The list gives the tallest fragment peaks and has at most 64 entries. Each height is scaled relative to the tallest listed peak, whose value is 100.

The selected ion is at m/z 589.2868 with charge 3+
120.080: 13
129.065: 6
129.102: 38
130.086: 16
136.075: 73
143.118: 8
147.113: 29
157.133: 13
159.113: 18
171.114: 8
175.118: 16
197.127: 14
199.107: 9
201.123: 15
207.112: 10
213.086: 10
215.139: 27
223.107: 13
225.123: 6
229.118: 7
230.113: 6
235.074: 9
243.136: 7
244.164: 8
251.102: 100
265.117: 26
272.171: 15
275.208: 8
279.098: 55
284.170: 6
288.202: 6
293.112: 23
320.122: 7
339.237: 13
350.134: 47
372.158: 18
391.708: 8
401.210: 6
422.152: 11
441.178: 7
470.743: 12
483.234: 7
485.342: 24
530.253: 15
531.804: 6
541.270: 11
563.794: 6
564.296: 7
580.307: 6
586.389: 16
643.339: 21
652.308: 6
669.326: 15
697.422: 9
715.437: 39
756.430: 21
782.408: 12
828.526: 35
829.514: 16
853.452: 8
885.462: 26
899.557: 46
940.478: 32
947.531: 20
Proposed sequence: ELM[+15.9949]SYSVSAIQEQHK, 99%
Elemental formula: C75H120N20O27S; Monoisotopic mass: 1764.8353 Da; Share of listed intensity explained: 29%; Bonds covered: 9 of 14; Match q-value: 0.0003; Source protein: Probable protein phosphatase 2C 80 (At5g66720, Q9LVQ8); Organism: Arabidopsis thaliana; Measured neutral mass: 1764.839 Da; Stretches of unproven order: E1-L2, M3-Y5, S6-V7, E12-Q13
Assignments: y1-H2O+ = 129.102 | y1-NH3+ = 130.086 | Y immonium = 136.075 | y1+ = 147.113 | a2+ = 215.139 | b2-H2O+ = 225.123 | b2+ = 243.136 | y2+ = 284.170 | b3-H2O+ = 372.158 | y6++ = 391.708 | y8++ = 470.743 | y4+ = 541.270 | y10++ = 563.794 | y10++ M+1 = 564.296 | y5-NH3+ = 652.308 | y5+ = 669.326 | y6+ = 782.408 | y7+ = 853.452 | y8+ = 940.478
Looks chimeric with: YEEIIEEPR (2+, m/z 589.29): y1+ = 175.118 | y2+ = 272.171 | b2+ = 293.112 | y3+ = 401.210 | b3+ = 422.152 | y4+ = 530.253 | y5+ = 643.339 | y7+ = 885.462

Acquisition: The analysed material came from Arabidopsis thaliana. The digesting enzyme was trypsin. Spectra from Orbitrap Exploris 480, fragmentation method HCD.